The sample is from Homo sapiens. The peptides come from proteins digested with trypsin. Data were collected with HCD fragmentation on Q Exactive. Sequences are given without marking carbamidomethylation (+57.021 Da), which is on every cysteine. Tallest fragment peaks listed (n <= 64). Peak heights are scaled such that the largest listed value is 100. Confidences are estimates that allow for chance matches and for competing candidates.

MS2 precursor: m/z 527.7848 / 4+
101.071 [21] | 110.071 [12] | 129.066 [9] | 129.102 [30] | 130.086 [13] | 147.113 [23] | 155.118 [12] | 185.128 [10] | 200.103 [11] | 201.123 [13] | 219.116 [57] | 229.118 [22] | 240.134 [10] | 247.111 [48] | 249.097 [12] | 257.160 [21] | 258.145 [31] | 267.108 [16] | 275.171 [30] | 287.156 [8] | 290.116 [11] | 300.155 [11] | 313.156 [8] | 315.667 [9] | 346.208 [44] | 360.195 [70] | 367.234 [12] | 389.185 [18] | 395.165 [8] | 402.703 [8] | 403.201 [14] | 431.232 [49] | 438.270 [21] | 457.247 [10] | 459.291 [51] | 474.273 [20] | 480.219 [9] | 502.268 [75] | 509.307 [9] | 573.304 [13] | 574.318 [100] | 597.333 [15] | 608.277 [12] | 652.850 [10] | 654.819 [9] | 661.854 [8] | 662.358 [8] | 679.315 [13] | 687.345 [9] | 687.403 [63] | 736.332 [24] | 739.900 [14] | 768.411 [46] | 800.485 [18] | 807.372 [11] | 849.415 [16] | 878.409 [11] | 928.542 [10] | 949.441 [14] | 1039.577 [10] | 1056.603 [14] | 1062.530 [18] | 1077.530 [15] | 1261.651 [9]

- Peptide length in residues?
  Number of residues: 20.

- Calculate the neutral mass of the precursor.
  Result 2107.110 Da; calc: (m/z − 1.00728) × 4.

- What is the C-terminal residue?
  Lysine, symbol K.

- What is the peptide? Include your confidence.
  #1 M[Oxidation]VLAAAGGVEHQQLLDLAQK | high, 99%

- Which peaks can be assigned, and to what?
  574.318 [y5], 502.268 [b5], 360.195 [b3], 687.403 [y6], 219.116 [a2], 459.291 [y4], 431.232 [b4], 247.111 [b2], 768.411 [y14++], 346.208 [y3], 258.145 [y2-NH3], 275.171 [y2], 129.102 [y1-H2O], 147.113 [y1], 229.118 [int(VE)], 101.071 [Q immonium], 438.270 [b5-CH4SO], 257.160 [y2-H2O], 474.273 [a5], 800.485 [y7], 267.108 [int(EH)], 597.333 [y10++], 1056.603 [y9], 739.900 [y13++], 201.123 [int(VE-CO)], 130.086 [y1-NH3], 573.304 [b6], 249.097 [int(EH-H2O)], 110.071 [H immonium], 367.234 [b4-CH4SO], 300.155 [int(DLA)], 200.103 [int(AQ)], 928.542 [y8], 652.850 [y11-H2O++], 1039.577 [y9-NH3], 185.128 [int(LA)], 687.345 [b8], 509.307 [b6-CH4SO], 654.819 [b13++], 129.066 [int(AG)], 662.358 [y11++ iso1], 661.854 [y11++], 395.165 [int(EHQ)]

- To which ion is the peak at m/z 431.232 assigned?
  mz=431.232; ion=b4; description=the first 4 residues (MVLA), charge 1+

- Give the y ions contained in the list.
  y1, y2, y3, y4, y5, y6, y7, y8, y9, y10, y11, y13 and y14.

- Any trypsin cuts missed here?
  It has none.